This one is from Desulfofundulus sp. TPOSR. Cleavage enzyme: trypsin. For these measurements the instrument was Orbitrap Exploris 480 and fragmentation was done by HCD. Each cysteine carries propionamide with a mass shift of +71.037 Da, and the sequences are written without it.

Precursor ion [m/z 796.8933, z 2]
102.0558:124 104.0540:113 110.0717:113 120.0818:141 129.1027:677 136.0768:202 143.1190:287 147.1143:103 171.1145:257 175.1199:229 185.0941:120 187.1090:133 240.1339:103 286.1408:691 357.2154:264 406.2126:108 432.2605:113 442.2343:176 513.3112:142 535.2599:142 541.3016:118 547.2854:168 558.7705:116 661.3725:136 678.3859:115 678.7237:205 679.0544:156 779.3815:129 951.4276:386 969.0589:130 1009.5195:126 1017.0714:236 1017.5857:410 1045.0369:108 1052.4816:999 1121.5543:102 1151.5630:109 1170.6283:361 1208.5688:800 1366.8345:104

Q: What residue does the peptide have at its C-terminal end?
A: K, that is, lysine.

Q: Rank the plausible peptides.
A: LGDVGVTGDMIEGMAK, high

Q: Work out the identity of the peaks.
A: 147.1143 -> y1 | 406.2126 -> y4 | 535.2599 -> y5 | 779.3815 -> y7 | 951.4276 -> y9 | 1052.4816 -> y10 | 1151.5630 -> y11 | 1208.5688 -> y12 | 171.1145 -> b2 | 286.1408 -> b3 | 442.2343 -> b5 | 541.3016 -> b6 | 129.1027 -> y1-H2O | 143.1190 -> a2 | 357.2154 -> int. VGVT | 102.0558 -> imm(E) | 104.0540 -> imm(M)